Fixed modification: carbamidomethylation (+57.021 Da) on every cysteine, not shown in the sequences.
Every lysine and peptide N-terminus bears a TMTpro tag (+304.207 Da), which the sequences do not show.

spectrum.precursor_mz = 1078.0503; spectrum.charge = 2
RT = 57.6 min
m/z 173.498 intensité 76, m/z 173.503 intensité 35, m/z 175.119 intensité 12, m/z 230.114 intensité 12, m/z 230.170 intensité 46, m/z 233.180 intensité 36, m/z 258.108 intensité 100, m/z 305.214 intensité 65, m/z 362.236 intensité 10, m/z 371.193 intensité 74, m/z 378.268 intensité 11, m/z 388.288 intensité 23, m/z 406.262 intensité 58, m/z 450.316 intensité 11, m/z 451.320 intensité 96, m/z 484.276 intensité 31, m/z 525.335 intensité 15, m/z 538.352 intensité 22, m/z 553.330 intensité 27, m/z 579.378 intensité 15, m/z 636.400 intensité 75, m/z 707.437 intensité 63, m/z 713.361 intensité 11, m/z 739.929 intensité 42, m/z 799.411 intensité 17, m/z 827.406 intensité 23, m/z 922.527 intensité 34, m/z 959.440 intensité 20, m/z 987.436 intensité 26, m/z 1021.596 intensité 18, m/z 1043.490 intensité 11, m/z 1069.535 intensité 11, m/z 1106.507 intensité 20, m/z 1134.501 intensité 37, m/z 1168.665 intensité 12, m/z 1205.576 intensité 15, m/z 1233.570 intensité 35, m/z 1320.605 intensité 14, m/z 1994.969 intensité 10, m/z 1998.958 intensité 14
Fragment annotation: intact tag at 305.21, a1 at 378.27, b1 at 406.26, y1 at 451.32, a2 at 525.34, b2 at 553.33, y2 at 579.38, y3 at 636.40, y4 at 707.44, b3 at 713.36, a4 at 799.41, b4 at 827.41, y6 at 922.53, a5 at 959.44, b5 at 987.44, y7 at 1021.60, precursor-NH3++ at 1069.54, a6 at 1106.51, b6 at 1134.50, y8 at 1168.67, a7 at 1205.58, b7 at 1233.57, b8 at 1320.61
Likeliest peptide: TFCNCFVSQAGQK, very strong, 99%
PTMs: only the fixed ones
Elemental formula: C81[13C]14H149N21[15N]4O27S2
Calculated mass: 2154.0847 Da
Precursor error: +0.6 ppm
Backbone bonds with an ion: 12 of 12
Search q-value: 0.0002
Observed mass: 2154.086 Da
Residues the ladder does not order: none

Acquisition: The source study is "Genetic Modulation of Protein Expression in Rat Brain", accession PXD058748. The material is from Rattus norvegicus. Conditions of this sample: material: whole brain. Protease for the digest: trypsin. Tandem mass spectra were obtained on Orbitrap Fusion by means of HCD fragmentation.